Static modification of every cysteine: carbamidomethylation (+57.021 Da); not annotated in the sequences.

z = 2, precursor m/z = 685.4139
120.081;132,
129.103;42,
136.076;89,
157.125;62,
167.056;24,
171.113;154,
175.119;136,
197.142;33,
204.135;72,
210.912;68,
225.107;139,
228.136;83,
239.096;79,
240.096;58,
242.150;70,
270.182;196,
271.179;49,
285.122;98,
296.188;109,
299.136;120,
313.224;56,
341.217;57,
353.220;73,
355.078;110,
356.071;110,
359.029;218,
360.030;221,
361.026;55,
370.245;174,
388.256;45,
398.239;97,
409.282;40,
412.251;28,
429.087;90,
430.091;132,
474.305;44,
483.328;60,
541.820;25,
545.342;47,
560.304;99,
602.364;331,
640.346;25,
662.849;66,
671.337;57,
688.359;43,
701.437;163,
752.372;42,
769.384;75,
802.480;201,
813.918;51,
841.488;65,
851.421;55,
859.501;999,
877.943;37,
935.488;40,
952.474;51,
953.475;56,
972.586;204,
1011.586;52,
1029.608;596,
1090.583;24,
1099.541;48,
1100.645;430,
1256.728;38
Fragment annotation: 175.119 (y1); 474.305 (y4); 545.342 (y5); 602.364 (y6); 701.437 (y7); 802.480 (y8); 859.501 (y9); 972.586 (y10); 1029.608 (y11); 1100.645 (y12); 1256.728 (y14); 171.113 (b2); 270.182 (b3); 341.217 (b4); 398.239 (b5); 271.179 (y2-NH3); 370.245 (y3-NH3); 841.488 (y9-H2O); 541.820 (y12-H2O++); 313.224 (a4); 228.136 (internal GVA); 242.150 (internal AGL)
Ranking:
- IGVAGLGTVGASVLR (prob. 99%)
Calculated monoisotopic mass: 1368.8089 Da
Explained intensity: 57%
Cleavages seen: 12 of 14
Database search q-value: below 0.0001
Source protein: Homoserine dehydrogenase (hom, Q57CM2)
Protein's organism: Brucella abortus

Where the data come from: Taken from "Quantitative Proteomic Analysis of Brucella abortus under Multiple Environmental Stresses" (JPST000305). The origin of the sample is Brucella abortus. The sample was digested using trypsin. The instrument was Q Exactive.